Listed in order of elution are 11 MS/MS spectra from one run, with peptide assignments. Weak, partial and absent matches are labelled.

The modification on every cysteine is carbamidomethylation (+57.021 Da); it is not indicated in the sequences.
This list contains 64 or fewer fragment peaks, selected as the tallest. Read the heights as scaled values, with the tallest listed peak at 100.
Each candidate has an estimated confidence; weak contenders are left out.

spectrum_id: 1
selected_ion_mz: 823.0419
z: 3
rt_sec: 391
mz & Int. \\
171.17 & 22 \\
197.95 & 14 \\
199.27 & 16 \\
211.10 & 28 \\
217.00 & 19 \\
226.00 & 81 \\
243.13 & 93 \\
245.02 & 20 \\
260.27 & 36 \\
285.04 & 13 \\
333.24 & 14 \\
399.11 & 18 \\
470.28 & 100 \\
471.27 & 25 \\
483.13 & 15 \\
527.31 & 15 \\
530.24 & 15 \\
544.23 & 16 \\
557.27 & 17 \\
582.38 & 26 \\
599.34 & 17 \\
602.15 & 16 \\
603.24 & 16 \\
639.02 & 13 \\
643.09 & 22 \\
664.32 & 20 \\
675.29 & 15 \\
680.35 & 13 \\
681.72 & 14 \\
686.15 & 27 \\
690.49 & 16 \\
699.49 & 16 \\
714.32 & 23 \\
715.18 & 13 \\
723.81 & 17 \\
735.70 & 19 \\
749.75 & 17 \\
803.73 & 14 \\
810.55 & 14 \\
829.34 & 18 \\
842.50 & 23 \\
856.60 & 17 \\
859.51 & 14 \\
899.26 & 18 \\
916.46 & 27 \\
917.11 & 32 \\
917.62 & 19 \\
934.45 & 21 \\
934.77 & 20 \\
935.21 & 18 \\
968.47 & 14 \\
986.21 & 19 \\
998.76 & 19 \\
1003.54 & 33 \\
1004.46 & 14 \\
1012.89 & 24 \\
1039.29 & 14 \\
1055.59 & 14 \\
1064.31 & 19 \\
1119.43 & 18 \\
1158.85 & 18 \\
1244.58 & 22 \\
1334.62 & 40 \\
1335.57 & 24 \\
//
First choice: NQNSSKKESESEDSSDDEPLIK as its M+1 isotope (confidence 0.95)
Elemental formula: C98H160N28O46; Precursor neutral mass: 2466.104 Da (M+1 peak)
Fragment ions: b2-NH3 226.00, b2 243.13, y2 260.27, y4 470.28, y4 M+1 471.27, y5-NH3 582.38, y5 599.34, b12++ or y18+++ 675.29, y6 714.32, y6 M+1 715.18, b15-H2O++ 810.55, y7 829.34, y8 or b8 916.46, b17++ 934.45, y17++ 968.47, y9 or b9 1003.54, y19++ 1055.59, y12 1334.62, y12 M+1 1335.57

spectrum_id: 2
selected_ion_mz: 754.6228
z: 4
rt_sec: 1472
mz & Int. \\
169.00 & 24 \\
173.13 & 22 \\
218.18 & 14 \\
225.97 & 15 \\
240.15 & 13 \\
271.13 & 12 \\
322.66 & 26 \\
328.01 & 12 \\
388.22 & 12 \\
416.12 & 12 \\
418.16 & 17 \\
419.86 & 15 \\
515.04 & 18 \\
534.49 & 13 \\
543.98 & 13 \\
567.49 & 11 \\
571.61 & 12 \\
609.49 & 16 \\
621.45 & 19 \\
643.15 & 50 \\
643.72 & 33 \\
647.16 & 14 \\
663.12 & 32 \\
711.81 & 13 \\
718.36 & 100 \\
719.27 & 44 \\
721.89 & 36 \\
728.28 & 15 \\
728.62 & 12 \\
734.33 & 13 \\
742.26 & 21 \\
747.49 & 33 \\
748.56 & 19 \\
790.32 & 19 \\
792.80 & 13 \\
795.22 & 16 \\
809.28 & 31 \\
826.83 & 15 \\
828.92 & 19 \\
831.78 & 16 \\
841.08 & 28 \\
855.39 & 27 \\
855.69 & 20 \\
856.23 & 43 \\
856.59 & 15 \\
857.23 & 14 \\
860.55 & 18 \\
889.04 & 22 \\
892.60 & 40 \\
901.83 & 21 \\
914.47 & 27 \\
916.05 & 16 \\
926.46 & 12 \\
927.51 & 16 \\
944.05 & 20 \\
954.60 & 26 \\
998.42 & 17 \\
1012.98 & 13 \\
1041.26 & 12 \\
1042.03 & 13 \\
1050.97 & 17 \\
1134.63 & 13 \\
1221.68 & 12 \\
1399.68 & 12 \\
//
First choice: RNNEELVVSASCKEPEQEPVPAQFQK as its M+2 isotope (confidence 0.75)
Precursor neutral mass: 3014.462 Da (M+2 peak)
Fragment ions: b2 271.13, y5 621.45, b5 643.15, y6 718.36, y6 M+1 719.27, b14++ 809.28, b7 855.39, y8 914.47, b8 954.60, b18++ 1050.97

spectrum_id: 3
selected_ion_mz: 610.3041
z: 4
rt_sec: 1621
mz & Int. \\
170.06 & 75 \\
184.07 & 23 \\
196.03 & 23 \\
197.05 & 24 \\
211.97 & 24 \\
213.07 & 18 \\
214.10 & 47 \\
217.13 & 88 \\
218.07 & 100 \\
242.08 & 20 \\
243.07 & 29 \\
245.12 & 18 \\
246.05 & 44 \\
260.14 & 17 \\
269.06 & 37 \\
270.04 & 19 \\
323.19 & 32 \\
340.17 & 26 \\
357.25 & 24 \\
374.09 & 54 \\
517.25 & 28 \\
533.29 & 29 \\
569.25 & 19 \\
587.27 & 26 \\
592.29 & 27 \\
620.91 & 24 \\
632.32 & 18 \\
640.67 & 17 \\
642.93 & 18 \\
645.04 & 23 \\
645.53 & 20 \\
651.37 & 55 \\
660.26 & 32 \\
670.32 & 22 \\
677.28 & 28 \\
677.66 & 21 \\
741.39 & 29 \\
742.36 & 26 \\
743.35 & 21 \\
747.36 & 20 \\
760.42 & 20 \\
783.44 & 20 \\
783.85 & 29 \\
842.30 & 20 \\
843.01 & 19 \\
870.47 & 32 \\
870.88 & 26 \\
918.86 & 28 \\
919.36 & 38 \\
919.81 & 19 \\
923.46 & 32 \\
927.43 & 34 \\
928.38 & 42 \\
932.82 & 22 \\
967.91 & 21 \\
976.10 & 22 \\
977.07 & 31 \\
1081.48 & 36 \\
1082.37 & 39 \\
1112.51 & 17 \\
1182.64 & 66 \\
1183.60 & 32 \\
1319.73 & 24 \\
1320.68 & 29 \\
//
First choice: NMQLPNGVTYHTGTYQDRLTK as its M+1 isotope (confidence 0.99)
Elemental formula: C105H165N31O34S; Precursor neutral mass: 2437.187 Da (M+1 peak)
Fragment ions: a2 218.07, b2 246.05, b3 374.09, y4 517.25, y10++ 592.29, y5 632.32, y17+++ or y11-H2O++ 651.37, y11++ 660.26, y6 760.42, y13-H2O++ 783.44, y14++ 842.30, y15++ 870.47, y7 923.46, y16++ 927.43, y17++ 976.10, y9 1081.48, y10 1182.64, y10 M+1 1183.60, y11 1319.73

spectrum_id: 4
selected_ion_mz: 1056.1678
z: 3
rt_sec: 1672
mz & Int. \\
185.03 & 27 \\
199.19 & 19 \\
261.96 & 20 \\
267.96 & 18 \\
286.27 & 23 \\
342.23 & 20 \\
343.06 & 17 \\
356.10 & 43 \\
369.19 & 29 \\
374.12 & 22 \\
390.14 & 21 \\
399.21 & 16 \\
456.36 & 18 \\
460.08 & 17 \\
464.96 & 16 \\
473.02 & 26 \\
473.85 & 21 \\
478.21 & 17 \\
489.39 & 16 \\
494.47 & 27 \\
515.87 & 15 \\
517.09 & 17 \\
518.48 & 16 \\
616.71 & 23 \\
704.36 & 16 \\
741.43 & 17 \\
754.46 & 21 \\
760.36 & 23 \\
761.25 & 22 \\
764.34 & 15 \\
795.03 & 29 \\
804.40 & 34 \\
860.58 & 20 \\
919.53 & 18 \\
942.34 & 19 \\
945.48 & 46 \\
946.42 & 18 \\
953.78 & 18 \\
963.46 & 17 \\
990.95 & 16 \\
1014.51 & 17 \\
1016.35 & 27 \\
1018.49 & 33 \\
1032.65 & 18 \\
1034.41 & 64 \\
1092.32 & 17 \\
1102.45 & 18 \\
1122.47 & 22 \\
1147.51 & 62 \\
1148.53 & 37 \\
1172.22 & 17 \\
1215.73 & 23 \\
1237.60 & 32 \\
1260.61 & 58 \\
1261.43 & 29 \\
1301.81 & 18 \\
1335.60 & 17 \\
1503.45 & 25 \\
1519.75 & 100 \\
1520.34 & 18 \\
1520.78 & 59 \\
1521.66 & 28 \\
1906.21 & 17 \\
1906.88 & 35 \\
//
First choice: NKDSGSDTASAIIPSTTPSVDSDDESVVKDK as its M+1 isotope (confidence 0.90)
Elemental formula: C129H213N35O57; Precursor neutral mass: 3165.482 Da (M+1 peak)
Fragment ions: y3 390.14, y4 489.39, b7 704.36, y14++ 760.36, b16-H2O++ or y22+++ 764.34, y7 804.40, y8 919.53, y18++ 953.78, b10 963.46, b11 or y9 1034.41, y21++ 1102.45, b12 1147.51, b12 M+1 1148.53, b13 1260.61, b13 M+1 1261.43, y12 1335.60, y14 1519.75

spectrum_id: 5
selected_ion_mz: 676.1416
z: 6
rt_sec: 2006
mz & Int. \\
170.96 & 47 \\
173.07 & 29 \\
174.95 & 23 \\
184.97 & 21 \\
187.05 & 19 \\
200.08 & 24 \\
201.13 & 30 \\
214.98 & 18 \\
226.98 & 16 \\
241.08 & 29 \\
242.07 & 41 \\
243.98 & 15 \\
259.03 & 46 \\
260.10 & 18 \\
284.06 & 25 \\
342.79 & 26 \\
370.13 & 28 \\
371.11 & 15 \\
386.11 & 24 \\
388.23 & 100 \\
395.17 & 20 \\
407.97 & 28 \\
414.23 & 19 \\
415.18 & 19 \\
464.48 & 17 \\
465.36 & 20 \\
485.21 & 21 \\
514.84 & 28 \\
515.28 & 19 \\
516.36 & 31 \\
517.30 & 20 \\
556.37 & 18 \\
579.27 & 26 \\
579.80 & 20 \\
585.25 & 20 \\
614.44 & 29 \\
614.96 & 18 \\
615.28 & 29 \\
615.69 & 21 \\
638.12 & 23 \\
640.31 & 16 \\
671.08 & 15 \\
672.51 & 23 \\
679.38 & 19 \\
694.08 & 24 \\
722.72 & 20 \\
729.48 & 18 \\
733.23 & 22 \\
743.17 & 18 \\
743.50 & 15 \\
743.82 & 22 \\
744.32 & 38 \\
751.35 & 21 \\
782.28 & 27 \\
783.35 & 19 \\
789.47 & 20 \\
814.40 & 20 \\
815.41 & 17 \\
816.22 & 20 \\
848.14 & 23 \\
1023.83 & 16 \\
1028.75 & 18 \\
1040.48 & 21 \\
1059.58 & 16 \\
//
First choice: AVATAAQAQTGPEEDSGSSEEESDSEEEAETLAQVKPSGK as its M+2 isotope (confidence 0.90)
Elemental formula: C163H261N45O75; Precursor neutral mass: 4050.806 Da (M+2 peak)
Fragment ions: b2 170.96, y2-NH3 187.05, b3 242.07, y5++ 259.03, y4-H2O 370.13, y4 388.23, b5 414.23, b6 485.21, y10++ 514.84, y5 516.36, y7 743.17, y14++ 744.32, y8 814.40

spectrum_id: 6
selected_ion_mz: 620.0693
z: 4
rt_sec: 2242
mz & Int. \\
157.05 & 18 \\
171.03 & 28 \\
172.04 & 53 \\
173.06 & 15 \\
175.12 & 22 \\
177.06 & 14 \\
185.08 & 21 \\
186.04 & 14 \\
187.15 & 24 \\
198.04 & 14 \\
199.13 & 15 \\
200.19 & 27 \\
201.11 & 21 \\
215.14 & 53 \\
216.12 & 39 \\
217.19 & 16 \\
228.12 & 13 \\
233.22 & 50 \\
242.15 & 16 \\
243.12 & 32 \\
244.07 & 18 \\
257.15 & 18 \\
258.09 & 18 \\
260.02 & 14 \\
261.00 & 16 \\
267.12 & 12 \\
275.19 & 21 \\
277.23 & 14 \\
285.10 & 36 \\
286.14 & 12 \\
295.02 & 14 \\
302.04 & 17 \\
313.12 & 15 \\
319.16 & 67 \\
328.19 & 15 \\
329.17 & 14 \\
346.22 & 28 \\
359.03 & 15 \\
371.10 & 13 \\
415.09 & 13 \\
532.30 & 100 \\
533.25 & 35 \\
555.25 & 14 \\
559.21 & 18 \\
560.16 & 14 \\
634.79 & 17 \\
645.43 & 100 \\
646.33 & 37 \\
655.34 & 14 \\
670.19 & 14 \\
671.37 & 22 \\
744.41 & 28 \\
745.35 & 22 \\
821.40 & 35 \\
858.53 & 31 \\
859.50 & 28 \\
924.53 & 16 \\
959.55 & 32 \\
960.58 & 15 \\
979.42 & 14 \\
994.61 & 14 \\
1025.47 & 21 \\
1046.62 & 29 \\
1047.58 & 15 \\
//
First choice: NGFIQSLKDDPSQSTN[Deamidated]VLGEAKK (confidence 0.55) / NGFIQSLKDDPSQ[Deamidated]STNVLGEAKK (confidence 0.20) / NGFIQ[Deamidated]SLKDDPSQSTNVLGEAKK (confidence 0.05)
Same sequence; the site is what is uncertain.
Precursor neutral mass: 2476.248 Da
Fragment ions under the best match: b2 172.04, y2-H2O 257.15, y2 275.19, b3 319.16, y3-H2O 328.19, y3 346.22, y5 532.30, y5 M+1 533.25, y6 645.43, y6 M+1 646.33, y7 744.41, b16-H2O++ 858.53, y18++ 959.55, y10 1047.58

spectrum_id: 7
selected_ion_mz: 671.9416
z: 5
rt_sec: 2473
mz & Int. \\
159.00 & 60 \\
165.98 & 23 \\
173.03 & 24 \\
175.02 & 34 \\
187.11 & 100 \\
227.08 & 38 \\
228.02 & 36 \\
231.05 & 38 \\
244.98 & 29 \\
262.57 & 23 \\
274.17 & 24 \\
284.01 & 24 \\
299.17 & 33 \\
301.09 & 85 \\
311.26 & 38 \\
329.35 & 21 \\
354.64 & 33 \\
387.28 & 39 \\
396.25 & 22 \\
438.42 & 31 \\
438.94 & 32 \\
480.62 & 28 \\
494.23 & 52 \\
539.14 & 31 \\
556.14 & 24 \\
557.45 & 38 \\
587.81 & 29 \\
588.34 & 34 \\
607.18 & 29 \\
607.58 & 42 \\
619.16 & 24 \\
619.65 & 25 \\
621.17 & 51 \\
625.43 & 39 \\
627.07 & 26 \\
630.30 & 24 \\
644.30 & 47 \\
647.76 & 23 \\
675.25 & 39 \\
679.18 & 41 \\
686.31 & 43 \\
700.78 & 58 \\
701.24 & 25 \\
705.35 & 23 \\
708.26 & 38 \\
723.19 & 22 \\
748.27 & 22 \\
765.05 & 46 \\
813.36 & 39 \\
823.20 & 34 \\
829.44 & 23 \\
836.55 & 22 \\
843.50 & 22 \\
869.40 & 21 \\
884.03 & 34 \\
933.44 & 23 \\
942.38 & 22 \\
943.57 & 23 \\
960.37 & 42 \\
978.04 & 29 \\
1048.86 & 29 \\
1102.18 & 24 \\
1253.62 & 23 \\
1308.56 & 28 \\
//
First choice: YHHGNRAPQLLIAPFKEEDEWDSPHIVR as its M+1 isotope (confidence 0.99)
Elemental formula: C152H224N44O43; Precursor neutral mass: 3354.672 Da (M+1 peak)
Fragment ions: Imm-W 159.00, y1 175.02, y4++ 262.57, y2 274.17, b2 301.09, y5++ 311.26, y3 387.28, b10++ 587.81, y5 621.17, y10++ 627.07, b11++ 644.30, b12++ 700.78, y6 708.26, b6-NH3 748.27, b6 765.05, y7 823.20, b8 or y15-H2O++ 933.44, y15++ 942.38, y16++ or b17-H2O++ 978.04, y10 1253.62

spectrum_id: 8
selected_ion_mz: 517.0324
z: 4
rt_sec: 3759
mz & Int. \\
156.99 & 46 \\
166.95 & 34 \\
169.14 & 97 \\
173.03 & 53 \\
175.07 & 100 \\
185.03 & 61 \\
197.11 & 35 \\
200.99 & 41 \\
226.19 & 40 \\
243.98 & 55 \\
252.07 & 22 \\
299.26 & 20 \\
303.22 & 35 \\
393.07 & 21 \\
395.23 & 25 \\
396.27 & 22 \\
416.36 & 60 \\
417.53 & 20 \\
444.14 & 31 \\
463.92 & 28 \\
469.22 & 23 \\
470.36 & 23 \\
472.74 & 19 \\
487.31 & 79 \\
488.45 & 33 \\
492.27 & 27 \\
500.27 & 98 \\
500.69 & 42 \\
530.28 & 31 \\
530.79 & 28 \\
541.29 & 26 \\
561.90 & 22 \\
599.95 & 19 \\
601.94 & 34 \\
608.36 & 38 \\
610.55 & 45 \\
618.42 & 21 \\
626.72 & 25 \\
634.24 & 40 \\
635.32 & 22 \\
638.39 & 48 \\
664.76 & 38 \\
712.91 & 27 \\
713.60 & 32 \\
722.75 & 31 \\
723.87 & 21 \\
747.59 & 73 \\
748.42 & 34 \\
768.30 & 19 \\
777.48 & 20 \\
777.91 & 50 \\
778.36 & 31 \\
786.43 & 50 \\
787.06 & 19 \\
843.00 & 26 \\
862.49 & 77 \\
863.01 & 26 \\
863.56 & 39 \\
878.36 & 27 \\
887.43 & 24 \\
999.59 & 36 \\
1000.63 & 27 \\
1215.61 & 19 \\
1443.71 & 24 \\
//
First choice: VPPSIQDLTDHDLFAIKR (confidence 0.99)
Elemental formula: C93H149N25O28; Precursor mass error: +0.1 ppm; Precursor neutral mass: 2064.100 Da
Fragment ions: y1-H2O 156.99, a2 169.14, y1 175.07, b2 197.11, y2 303.22, y3 416.36, y3 M+1 417.53, y4-H2O 469.22, y4-NH3 470.36, y4 487.31, y4 M+1 488.45, y8++ 500.27, y10++ 608.36, y5 634.24, y5 M+1 635.32, y11++ 664.76, y12++ 722.75, y6 747.59, y6 M+1 748.42, y13-H2O++ 777.48, y13++ 786.43, y14++ 843.00, y7 862.49, y8 999.59, y8 M+1 1000.63, y10 1215.61, y12 1443.71

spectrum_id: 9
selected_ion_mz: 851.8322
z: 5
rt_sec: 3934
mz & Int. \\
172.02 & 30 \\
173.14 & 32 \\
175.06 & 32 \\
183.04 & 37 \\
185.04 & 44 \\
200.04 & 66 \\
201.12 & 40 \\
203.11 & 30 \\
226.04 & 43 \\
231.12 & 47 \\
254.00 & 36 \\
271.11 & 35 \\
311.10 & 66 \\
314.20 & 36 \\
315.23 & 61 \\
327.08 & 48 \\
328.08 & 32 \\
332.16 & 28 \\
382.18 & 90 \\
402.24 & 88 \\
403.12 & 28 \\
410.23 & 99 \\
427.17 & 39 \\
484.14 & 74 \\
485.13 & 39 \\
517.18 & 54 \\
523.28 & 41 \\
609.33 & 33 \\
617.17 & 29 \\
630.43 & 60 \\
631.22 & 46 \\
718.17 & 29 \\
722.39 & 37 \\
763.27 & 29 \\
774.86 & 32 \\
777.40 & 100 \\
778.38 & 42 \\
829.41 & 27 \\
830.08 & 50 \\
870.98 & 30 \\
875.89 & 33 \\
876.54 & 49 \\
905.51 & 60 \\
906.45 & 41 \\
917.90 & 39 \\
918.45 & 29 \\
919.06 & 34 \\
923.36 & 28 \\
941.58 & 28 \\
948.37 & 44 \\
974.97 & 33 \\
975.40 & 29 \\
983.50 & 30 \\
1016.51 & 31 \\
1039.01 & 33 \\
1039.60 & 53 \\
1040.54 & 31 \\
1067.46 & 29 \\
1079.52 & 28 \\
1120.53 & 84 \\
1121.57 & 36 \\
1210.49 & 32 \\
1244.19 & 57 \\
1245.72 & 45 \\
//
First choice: QAAGVISLPVGGNKDKENTGVLHAFPPCEFSQQFLDSPAK as its M+1 isotope (confidence 0.90)
Elemental formula: C189H293N51O59S; Precursor neutral mass: 4254.125 Da (M+1 peak)
Fragment ions: a2 172.02, b2 200.04, b3 271.11, y3 315.23, y4 402.24, y4 M+1 403.12, b5 427.17, y5 517.18, b7-H2O 609.33, y6 630.43, b8-H2O 722.39, y7 777.40, y7 M+1 778.38, y8 905.51, y8 M+1 906.45, b10-H2O 918.45, y10 1120.53, y10 M+1 1121.57

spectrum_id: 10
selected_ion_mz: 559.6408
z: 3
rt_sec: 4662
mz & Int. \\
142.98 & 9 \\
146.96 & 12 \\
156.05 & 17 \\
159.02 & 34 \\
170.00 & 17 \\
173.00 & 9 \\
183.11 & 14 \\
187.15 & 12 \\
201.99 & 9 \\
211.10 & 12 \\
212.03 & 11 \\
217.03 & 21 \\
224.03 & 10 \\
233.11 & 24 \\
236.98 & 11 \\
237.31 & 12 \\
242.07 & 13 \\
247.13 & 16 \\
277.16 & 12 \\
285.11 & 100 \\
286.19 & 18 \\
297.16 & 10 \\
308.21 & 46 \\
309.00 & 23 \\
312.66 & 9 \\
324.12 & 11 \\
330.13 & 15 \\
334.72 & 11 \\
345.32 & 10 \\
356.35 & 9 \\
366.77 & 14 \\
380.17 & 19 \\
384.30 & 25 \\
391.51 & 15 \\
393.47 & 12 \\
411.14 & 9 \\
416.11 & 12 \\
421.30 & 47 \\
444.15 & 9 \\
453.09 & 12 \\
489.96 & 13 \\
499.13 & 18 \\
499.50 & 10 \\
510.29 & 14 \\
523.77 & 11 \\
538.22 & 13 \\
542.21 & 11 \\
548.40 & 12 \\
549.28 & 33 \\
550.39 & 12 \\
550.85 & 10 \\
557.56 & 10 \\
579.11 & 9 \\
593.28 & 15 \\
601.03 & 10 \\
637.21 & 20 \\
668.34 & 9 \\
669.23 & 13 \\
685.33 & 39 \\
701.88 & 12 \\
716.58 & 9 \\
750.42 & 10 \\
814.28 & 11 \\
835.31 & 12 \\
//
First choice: KLPPLLSEIWDVHE as its M+1 isotope (confidence 0.99)
Elemental formula: C79H122N18O22; Precursor neutral mass: 1675.901 Da (M+1 peak)
Fragment ions: Imm-W 159.02, b2 242.07, y2 285.11, y3 384.30, y4 499.13, b5 549.28, b5 M+1 550.39, y5 685.33

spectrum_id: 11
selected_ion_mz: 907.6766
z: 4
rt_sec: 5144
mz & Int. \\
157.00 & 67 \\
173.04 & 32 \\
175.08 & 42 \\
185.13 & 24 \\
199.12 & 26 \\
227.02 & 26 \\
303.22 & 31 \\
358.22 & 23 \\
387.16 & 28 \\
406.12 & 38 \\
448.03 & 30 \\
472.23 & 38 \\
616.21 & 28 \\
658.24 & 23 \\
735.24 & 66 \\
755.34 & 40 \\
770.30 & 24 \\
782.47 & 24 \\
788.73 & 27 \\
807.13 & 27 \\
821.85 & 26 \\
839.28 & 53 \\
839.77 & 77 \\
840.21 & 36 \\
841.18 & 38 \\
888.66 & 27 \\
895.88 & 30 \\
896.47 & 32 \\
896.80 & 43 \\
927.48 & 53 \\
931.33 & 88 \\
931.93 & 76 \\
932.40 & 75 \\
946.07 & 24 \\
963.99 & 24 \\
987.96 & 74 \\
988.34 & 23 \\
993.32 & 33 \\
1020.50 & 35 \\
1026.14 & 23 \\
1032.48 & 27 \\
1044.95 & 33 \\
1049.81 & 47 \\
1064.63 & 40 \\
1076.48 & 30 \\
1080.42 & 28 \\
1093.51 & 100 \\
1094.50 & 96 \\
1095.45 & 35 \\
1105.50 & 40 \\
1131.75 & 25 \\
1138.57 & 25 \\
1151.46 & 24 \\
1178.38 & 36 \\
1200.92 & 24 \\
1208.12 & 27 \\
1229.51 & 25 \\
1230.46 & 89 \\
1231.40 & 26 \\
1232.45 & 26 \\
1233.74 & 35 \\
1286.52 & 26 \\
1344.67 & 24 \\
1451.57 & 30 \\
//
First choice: GPSTEATEFTEGNFAILALGGGYLHWGHFEMMR as its M+1 isotope (confidence 0.90)
Elemental formula: C164H236N42O48S2; Precursor neutral mass: 3626.677 Da (M+1 peak)
Fragment ions: y1-H2O 157.00, y1 175.08, b8++ 387.16, b5 472.23, a7 or y9++ 616.21, b8-H2O 755.34, b15++ 770.30, y12++ 782.47, y15++ 895.88, y16++ 931.33, y17++ 987.96, b21++ 1032.48, y18++ 1044.95, y19++ 1080.42, y8 1093.51, y9 1230.46, y9 M+1 1231.40, b14-NH3 1451.57

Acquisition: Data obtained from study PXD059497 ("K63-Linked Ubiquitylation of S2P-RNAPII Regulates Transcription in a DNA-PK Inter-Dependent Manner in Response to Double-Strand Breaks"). Taxon: Homo sapiens. Recorded for this sample: strain: U2OS; material: cell lysate immunoprecipitate; treatment: neocarzinostatin; time: 2 h; antibody: control IgG; extract: immunoprecipitation, on-bead digestion. Cleaved with trypsin. Acquisition: HCD on Orbitrap Fusion Lumos. Fragment m/z values are accurate only to about 0.5.